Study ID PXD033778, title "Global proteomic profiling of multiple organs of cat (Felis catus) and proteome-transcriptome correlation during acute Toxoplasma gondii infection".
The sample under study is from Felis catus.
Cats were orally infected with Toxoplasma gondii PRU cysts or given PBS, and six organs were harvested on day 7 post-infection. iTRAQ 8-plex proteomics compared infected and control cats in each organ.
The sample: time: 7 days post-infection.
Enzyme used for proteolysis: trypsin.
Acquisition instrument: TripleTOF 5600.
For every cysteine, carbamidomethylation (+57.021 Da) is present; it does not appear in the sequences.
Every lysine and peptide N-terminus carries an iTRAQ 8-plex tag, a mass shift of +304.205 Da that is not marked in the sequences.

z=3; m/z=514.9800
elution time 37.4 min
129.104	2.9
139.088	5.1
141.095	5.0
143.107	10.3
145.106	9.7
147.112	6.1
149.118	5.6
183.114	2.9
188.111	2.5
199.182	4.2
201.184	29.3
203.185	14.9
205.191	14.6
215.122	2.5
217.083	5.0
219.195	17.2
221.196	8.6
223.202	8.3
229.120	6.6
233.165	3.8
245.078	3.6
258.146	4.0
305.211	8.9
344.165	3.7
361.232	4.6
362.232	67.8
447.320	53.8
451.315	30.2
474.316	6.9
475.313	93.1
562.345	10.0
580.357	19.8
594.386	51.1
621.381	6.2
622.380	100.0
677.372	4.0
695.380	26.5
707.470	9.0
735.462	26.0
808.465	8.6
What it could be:
  GLFIIDEK (confidence 0.99)
Modified residues: only the fixed ones; Elemental formula: C58[13C]14H119N15[15N]2O19; Calculated monoisotopic mass: 1541.9279 Da; Mass error: -6.3 ppm; Share of listed intensity explained: 72%; Backbone bonds with an ion: 7 of 7; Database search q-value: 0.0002; Source protein: Peroxiredoxin-1 (PRDX1, A0ABI8A017); Protein positions: 144-151; Species: Felis catus
Fragment matches: tag ion = 305.211 | b1 = 362.232 | a2 = 447.320 | y1 = 451.315 | b2 = 475.313 | y2-H2O = 562.345 | y2 = 580.357 | a3 = 594.386 | b3 = 622.380 | y3-H2O = 677.372 | y3 = 695.380 | a4 = 707.470 | b4 = 735.462 | y4 = 808.465